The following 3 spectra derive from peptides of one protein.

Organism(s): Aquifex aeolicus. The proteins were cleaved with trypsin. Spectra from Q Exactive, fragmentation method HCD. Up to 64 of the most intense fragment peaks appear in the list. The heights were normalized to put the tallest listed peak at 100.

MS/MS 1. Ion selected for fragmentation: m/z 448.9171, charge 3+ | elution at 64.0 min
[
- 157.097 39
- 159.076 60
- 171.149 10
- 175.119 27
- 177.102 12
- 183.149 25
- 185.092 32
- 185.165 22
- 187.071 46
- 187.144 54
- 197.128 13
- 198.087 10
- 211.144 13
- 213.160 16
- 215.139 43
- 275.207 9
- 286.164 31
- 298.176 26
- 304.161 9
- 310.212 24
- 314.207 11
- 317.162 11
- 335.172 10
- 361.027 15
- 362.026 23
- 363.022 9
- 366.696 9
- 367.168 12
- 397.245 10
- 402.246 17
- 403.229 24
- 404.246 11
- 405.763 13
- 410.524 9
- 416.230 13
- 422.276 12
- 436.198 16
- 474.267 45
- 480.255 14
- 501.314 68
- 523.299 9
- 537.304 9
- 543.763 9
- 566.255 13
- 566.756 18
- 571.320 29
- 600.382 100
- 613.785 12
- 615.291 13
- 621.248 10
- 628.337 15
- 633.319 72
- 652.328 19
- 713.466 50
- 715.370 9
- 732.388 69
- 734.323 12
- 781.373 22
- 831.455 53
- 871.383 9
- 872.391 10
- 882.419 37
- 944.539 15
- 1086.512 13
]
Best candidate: GELTIVVGGDKEK (confidence 0.99)
Labelled peaks:
[
- 157.097 39 unassigned
- 159.076 60 a2
- 171.149 10 unassigned
- 175.119 27 unassigned
- 177.102 12 unassigned
- 183.149 25 unassigned
- 185.092 32 unassigned
- 185.165 22 unassigned
- 187.071 46 b2
- 187.144 54 unassigned
- 197.128 13 unassigned
- 198.087 10 unassigned
- 211.144 13 unassigned
- 213.160 16 unassigned
- 215.139 43 unassigned
- 275.207 9 unassigned
- 286.164 31 unassigned
- 298.176 26 unassigned
- 304.161 9 unassigned
- 310.212 24 unassigned
- 314.207 11 int TIV
- 317.162 11 y6++
- 335.172 10 unassigned
- 361.027 15 unassigned
- 362.026 23 unassigned
- 363.022 9 unassigned
- 366.696 9 y7++
- 367.168 12 unassigned
- 397.245 10 unassigned
- 402.246 17 unassigned
- 403.229 24 unassigned
- 404.246 11 y3
- 405.763 13 unassigned
- 410.524 9 unassigned
- 416.230 13 y8++
- 422.276 12 unassigned
- 436.198 16 unassigned
- 474.267 45 unassigned
- 480.255 14 unassigned
- 501.314 68 unassigned
- 523.299 9 y10++
- 537.304 9 unassigned
- 543.763 9 unassigned
- 566.255 13 unassigned
- 566.756 18 unassigned
- 571.320 29 y11-NH3++
- 600.382 100 unassigned
- 613.785 12 unassigned
- 615.291 13 unassigned
- 621.248 10 unassigned
- 628.337 15 unassigned
- 633.319 72 y6
- 652.328 19 unassigned
- 713.466 50 unassigned
- 715.370 9 y7-NH3
- 732.388 69 y7
- 734.323 12 unassigned
- 781.373 22 unassigned
- 831.455 53 y8
- 871.383 9 unassigned
- 872.391 10 unassigned
- 882.419 37 unassigned
- 944.539 15 y9
- 1086.512 13 unassigned
]
Another precursor seems to contribute: VGTGFTEDDFKK, charge 3, m/z 448.55; its peaks: 157.097: b2, 275.207: y2, 422.276: y3, 537.304: y4, 652.328: y5, 781.373: y6, 882.419: y7, 1086.512: y9

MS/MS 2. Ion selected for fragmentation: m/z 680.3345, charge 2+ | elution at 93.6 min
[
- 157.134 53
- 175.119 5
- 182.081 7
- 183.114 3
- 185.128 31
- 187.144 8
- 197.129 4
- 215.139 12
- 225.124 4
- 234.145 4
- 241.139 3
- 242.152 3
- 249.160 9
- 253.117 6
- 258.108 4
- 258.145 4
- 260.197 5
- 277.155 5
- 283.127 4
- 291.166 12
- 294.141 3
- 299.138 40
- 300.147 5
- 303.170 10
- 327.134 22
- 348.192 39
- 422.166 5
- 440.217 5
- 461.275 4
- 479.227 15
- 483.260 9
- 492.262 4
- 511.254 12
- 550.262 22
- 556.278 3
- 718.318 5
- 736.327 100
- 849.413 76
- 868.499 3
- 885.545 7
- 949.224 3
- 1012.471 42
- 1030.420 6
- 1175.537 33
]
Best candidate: AIYYLGEAGMGSK (confidence 0.99)
Labelled peaks:
[
- 157.134 53 a2
- 175.119 5 unassigned
- 182.081 7 unassigned
- 183.114 3 unassigned
- 185.128 31 b2
- 187.144 8 unassigned
- 197.129 4 unassigned
- 215.139 12 unassigned
- 225.124 4 unassigned
- 234.145 4 y2
- 241.139 3 unassigned
- 242.152 3 unassigned
- 249.160 9 int IY-CO
- 253.117 6 unassigned
- 258.108 4 int GEA
- 258.145 4 unassigned
- 260.197 5 unassigned
- 277.155 5 int IY
- 283.127 4 unassigned
- 291.166 12 y3
- 294.141 3 unassigned
- 299.138 40 int YY-CO
- 300.147 5 unassigned
- 303.170 10 unassigned
- 327.134 22 int YY
- 348.192 39 b3
- 422.166 5 unassigned
- 440.217 5 int IYY
- 461.275 4 unassigned
- 479.227 15 y5
- 483.260 9 a4
- 492.262 4 unassigned
- 511.254 12 b4
- 550.262 22 y6
- 556.278 3 unassigned
- 718.318 5 y8-H2O
- 736.327 100 y8
- 849.413 76 y9
- 868.499 3 unassigned
- 885.545 7 unassigned
- 949.224 3 unassigned
- 1012.471 42 y10
- 1030.420 6 unassigned
- 1175.537 33 y11
]

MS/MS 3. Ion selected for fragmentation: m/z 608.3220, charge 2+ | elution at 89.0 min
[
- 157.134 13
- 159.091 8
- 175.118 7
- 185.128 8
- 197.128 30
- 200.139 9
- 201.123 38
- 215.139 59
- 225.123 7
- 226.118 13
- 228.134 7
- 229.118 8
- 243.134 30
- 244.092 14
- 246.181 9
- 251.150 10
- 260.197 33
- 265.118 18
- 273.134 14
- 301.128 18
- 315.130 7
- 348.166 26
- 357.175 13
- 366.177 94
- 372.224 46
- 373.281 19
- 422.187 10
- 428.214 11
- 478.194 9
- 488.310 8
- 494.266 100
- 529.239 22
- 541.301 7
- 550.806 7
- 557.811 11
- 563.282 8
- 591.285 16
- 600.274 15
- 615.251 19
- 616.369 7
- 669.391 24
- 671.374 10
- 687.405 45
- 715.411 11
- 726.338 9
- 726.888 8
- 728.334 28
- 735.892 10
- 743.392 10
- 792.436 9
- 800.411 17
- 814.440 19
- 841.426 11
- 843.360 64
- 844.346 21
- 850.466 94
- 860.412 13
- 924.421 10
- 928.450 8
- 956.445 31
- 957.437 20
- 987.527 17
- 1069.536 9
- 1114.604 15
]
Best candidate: DLHYAQDLIK (confidence 0.99)
Labelled peaks:
[
- 157.134 13 unassigned
- 159.091 8 unassigned
- 175.118 7 unassigned
- 185.128 8 unassigned
- 197.128 30 unassigned
- 200.139 9 unassigned
- 201.123 38 a2
- 215.139 59 unassigned
- 225.123 7 unassigned
- 226.118 13 unassigned
- 228.134 7 unassigned
- 229.118 8 b2
- 243.134 30 unassigned
- 244.092 14 int QD
- 246.181 9 unassigned
- 251.150 10 int LH
- 260.197 33 y2
- 265.118 18 unassigned
- 273.134 14 int HY-CO
- 301.128 18 int HY
- 315.130 7 int AQD
- 348.166 26 b3-H2O
- 357.175 13 int QDL
- 366.177 94 b3
- 372.224 46 unassigned
- 373.281 19 y3
- 422.187 10 b7++
- 428.214 11 int AQDL
- 478.194 9 int YAQD
- 488.310 8 y4
- 494.266 100 y8++
- 529.239 22 b4
- 541.301 7 unassigned
- 550.806 7 y9++
- 557.811 11 unassigned
- 563.282 8 unassigned
- 591.285 16 unassigned
- 600.274 15 b5
- 615.251 19 unassigned
- 616.369 7 y5
- 669.391 24 y6-H2O
- 671.374 10 unassigned
- 687.405 45 y6
- 715.411 11 unassigned
- 726.338 9 unassigned
- 726.888 8 unassigned
- 728.334 28 b6
- 735.892 10 unassigned
- 743.392 10 unassigned
- 792.436 9 unassigned
- 800.411 17 unassigned
- 814.440 19 unassigned
- 841.426 11 unassigned
- 843.360 64 b7
- 844.346 21 unassigned
- 850.466 94 y7
- 860.412 13 unassigned
- 924.421 10 unassigned
- 928.450 8 a8
- 956.445 31 b8
- 957.437 20 unassigned
- 987.527 17 y8
- 1069.536 9 b9
- 1114.604 15 unassigned
]

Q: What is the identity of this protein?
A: 3-hydroxyisobutyrate dehydrogenase (hibD, O66454).

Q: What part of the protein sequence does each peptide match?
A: GELTIVVGGDKEK (131-143), AIYYLGEAGMGSK (157-169), DLHYAQDLIK (240-249).

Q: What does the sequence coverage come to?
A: Out of 288 residues, 36; that is 12%.